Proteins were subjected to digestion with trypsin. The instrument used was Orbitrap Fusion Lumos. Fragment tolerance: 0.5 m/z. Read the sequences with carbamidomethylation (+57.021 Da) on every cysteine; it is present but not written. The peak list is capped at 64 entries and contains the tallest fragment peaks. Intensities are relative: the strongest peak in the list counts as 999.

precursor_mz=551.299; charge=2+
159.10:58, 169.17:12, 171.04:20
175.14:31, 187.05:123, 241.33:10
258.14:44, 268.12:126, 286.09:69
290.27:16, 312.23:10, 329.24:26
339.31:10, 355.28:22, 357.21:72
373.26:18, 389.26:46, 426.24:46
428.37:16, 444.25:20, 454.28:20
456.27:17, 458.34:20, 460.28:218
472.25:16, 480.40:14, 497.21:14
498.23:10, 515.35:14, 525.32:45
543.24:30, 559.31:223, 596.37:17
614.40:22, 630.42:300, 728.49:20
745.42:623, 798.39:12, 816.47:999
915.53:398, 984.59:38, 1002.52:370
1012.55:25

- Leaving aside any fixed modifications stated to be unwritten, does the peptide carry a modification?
  No modifications to list.

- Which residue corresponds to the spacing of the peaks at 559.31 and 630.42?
  The gap comes to 71.11. The residue that fits is alanine (A), residue mass 71.04.

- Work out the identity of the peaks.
  a2 (159.10); y1 (175.14); b2 (187.05); a3 (258.14); b3-H2O (268.12); b3 (286.09); a4 (329.24); b4 (357.21); y3 (389.26); a5 (444.25); b5-H2O (454.28); y4 (460.28); b5 (472.25); b6-H2O (525.32); b6 (543.24); y5 (559.31); a7 (614.40); y6 (630.42); y7 (745.42); y8 (816.47); y9 (915.53); y10-H2O (984.59); y10 (1002.52)

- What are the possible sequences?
  VSVADAVAVDR [99%]

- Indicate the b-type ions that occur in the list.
  b2, b3, b4, b5 and b6.

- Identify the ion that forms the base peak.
  The peak at m/z 816.47 is assigned to y8, which represents the last 8 residues (ADAVAVDR), charge 1+.